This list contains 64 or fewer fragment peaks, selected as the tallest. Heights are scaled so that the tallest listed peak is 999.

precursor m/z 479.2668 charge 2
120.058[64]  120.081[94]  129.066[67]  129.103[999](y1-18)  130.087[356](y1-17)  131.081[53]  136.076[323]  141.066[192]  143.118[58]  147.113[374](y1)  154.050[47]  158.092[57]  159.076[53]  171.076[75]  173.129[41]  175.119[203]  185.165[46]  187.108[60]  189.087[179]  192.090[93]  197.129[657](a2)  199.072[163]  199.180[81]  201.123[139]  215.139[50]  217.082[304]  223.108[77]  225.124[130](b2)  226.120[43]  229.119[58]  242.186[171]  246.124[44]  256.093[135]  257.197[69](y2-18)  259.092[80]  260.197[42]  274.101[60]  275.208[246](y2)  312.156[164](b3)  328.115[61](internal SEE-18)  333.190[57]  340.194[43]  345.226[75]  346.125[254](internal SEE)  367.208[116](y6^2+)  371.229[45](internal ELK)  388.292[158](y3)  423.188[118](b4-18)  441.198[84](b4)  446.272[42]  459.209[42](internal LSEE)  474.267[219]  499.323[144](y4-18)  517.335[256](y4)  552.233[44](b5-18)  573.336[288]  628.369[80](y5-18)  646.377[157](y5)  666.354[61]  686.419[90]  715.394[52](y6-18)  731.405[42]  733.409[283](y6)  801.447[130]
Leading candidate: (pyro)-QLSEELKK
Estimated confidence: confident, 99%
Elemental formula: C42H72N10O15; Monoisotopic mass: 956.5179 Da; Mass error: +1.2 ppm; Explained intensity: 54%; Cleavages seen: 6 of 7; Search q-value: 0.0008; Precursor neutral mass: 956.519 Da; Residues the ladder does not order: Q1-L2

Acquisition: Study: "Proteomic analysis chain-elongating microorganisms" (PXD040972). Experimental condition: organism: Clostridium kluyveri-dominated enrichment culture; material: cell pellet; medium: mineral medium. The digesting enzyme was trypsin. Instrument: Q Exactive; fragmentation: HCD.